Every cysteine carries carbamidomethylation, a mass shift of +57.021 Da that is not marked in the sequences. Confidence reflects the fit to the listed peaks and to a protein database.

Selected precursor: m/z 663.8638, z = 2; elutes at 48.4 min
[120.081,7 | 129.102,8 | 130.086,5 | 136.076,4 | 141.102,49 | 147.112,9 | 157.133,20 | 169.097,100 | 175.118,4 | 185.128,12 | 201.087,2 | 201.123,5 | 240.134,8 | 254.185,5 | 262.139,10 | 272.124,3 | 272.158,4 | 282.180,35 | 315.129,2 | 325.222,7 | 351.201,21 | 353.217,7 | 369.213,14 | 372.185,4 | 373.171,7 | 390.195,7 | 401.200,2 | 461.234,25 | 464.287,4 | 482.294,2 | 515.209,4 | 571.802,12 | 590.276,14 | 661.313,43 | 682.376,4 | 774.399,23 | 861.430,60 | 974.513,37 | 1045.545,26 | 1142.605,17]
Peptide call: IAPALSIAEAQDK
Conf.: near certain
Calculated monoisotopic mass: 1325.7191 Da | Mass error: -4.5 ppm | Matched intensity: 92% | Source protein: Sorting nexin-19 (Snx19, Q6P4T1) | Taxon: Mus musculus | Order not shown by the fragments: I1-A2
Annotation:
- 169.10: int AP
- 861.43: y8
- 141.10: int AP-CO
- 661.31: y6
- 974.51: y9
- 282.18: b3
- 1045.55: y10
- 461.23: y4
- 774.40: y7
- 157.13: a2
- 1142.61: y11
- 590.28: y5
- 369.21: int PALS
- 571.80: y11(2+)
- 185.13: b2
- 262.14: y2
- 147.11: y1
- 240.13: int APA
- 129.10: y1-H2O
- 390.20: y3
- 353.22: b4
- 373.17: y3-NH3
- 325.22: a4
- 201.12: int LS
- 130.09: y1-NH3
- 254.19: a3
- 372.19: y3-H2O
- 272.16: int ALS
- 272.12: int AEA
- 201.09: int AE
- 401.20: int SIAE
- 482.29: int PALSI
- 315.13: int AQD

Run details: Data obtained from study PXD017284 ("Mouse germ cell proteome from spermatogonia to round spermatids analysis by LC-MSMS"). The analysed material came from Mus musculus. Experimental condition: material: male germ cells; time: round spermatids; fraction: fraction 1. Protease for the digest: trypsin. Setup: Q Exactive HF, HCD.